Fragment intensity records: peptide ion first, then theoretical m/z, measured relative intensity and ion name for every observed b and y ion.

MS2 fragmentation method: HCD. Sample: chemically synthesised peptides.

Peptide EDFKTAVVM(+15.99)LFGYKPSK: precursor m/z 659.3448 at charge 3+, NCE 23
147.113 = 48 = y1; 331.198 = 31 = y3; 413.727 = 35 = y7(2+); 445.735 = 18 = b8(2+); 519.252 = 60 = b9(2+); 543.786 = 24 = y9(2+);
575.794 = 21 = b10(2+); 593.320 = 31 = y10(2+); 678.373 = 22 = y12(2+); 679.377 = 90 = y6; 728.897 = 41 = y13(2+); 791.393 = 60 = b7;
826.446 = 100 = y7; 890.462 = 38 = b8; 939.530 = 62 = y8; 1037.497 = 26 = b9

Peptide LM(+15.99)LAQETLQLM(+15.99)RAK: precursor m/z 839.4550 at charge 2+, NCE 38
147.113 = 12 = y1; 261.127 = 100 = b2; 374.211 = 34 = b3; 374.251 = 8 = y3; 445.248 = 9 = b4; 521.286 = 7 = y4;
634.370 = 11 = y5; 652.853 = 9 = y11(2+); 762.429 = 12 = y6; 976.561 = 13 = y8; 1105.603 = 13 = y9; 1233.662 = 13 = y10;
1304.659 = 8 = b11; 1304.699 = 8 = y11; 1417.783 = 7 = y12

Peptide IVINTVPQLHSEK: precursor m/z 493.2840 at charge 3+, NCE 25
147.113 = 7 = y1; 213.160 = 54 = b2; 326.244 = 4 = b3; 363.187 = 4 = y3; 419.725 = 36 = y7(2+); 469.259 = 6 = y8(2+);
500.246 = 5 = y4; 519.783 = 6 = y9(2+); 541.334 = 5 = b5; 576.804 = 26 = y10(2+); 613.330 = 4 = y5; 633.346 = 73 = y11(2+);
682.880 = 13 = y12(2+); 838.442 = 100 = y7; 937.510 = 8 = y8; 1038.558 = 9 = y9